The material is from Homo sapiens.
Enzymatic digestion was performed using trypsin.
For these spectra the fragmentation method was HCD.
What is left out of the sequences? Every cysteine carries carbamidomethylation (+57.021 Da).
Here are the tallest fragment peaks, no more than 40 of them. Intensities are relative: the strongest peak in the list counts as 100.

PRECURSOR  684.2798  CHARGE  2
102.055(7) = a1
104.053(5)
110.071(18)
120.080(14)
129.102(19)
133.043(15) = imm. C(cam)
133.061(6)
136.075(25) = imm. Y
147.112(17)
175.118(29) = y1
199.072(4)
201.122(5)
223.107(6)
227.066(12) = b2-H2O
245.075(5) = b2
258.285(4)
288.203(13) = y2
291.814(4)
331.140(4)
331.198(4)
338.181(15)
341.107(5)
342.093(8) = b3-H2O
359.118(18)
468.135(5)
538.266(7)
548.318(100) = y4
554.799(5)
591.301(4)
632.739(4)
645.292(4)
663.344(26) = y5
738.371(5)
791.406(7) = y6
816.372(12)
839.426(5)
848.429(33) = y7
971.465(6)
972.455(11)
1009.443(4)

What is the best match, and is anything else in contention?
EDDCGQDPYIR 0.99